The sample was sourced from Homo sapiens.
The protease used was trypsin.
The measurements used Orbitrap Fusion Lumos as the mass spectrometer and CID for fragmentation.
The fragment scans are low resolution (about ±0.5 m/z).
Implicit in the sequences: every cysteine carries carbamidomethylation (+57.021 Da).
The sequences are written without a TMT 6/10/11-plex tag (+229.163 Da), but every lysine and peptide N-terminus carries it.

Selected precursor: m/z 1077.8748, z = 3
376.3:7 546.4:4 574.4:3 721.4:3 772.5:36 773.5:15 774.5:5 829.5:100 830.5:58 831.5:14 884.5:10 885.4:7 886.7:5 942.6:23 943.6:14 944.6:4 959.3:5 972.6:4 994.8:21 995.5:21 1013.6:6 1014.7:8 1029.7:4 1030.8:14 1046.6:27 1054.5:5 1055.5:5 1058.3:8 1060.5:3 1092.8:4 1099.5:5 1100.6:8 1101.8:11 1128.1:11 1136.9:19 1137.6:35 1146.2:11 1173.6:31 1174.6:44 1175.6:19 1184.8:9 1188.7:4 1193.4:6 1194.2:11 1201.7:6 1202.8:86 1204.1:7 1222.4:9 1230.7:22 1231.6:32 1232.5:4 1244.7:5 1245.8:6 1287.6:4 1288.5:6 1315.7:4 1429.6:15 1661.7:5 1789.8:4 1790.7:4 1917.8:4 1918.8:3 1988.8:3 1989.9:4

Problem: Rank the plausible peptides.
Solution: VMNFYSTTPCETGAQAGSSAIGPEGLK (confidence 99%)

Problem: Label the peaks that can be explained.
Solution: 376.3 y1 | 574.4 b3 | 721.4 b4 | 772.5 y5 | 773.5 y5 iso1 | 829.5 y6 | 830.5 y6 iso1 | 884.5 b5 | 885.4 b5 iso1 | 942.6 y7 | 972.6 y18-18^2 | 994.8 b16^2 | 1013.6 y8 | 1054.5 b7-18 | 1055.5 b7-17 | 1100.6 y9 | 1173.6 b8 | 1174.6 y22^2 | 1230.7 b22^2 | 1244.7 y11 | 1315.7 y12

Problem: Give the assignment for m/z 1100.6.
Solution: The m/z 1100.6 peak is y9, meaning the last 9 residues (SAIGPEGLK), charge 1+.

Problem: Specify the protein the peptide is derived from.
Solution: Alsin (ALS2, Q96Q42), residues 421 to 447.

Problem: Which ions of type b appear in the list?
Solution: b3, b4, b5, b8, b16 and b22.

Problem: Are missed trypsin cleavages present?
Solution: Zero missed sites.